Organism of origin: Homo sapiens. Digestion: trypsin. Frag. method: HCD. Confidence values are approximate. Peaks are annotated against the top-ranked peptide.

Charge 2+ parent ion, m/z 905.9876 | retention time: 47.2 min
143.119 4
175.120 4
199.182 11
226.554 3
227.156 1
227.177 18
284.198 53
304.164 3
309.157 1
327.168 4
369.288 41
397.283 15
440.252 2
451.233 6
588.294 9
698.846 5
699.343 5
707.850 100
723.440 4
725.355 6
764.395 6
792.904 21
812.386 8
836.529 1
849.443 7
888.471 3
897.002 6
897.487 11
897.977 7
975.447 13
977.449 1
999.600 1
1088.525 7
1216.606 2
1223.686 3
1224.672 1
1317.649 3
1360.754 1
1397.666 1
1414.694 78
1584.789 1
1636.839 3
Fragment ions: 175.120 y1 +R | 304.164 y2 +Q(deam) | 451.233 y3 +F | 588.294 y4 +H | 725.355 y5 +H | 812.386 y6 +S | 975.447 y7 +Y | 1088.525 y8 +L | 1216.606 y9 +Q | 1317.649 y10 +T | 1414.694 y11 +P | 707.850 y11^2+ | 764.395 y12^2+ +I | 1584.789 y13 +G | 792.904 y13^2+ | 849.443 y14^2+ +L | 227.177 b2 +IL | 284.198 b3 +G | 397.283 b4 +I | 723.440 b7 +PTQ | 836.529 b8 +L | 999.600 b9 +Y | 1223.686 b11 +SH | 1360.754 b12 +H | 1636.839 b14 +FQ(deam) | 1397.666 y11-17 | 698.846 y11-18^2+ | 699.343 y11-17^2+ | 199.182 a2 | 369.288 a4 | 897.487 precursor-17^2+ | 309.157 int(PTQ-18) | 327.168 int(PTQ) | 440.252 int(IPTQ)
Potential peptides:
- ILGIPTQLYSHHFQ(deam)R (0.99)
Formula: C84H127N23O22; Calculated monoisotopic mass: 1809.9526 Da; Bonds covered: 14 of 14; Protein match: Pre-mRNA-processing factor 39 (PRPF39, Q86UA1); Residues: 232-246; Species: Homo sapiens; Measured neutral mass: 1809.961 Da; Order taken from the database: none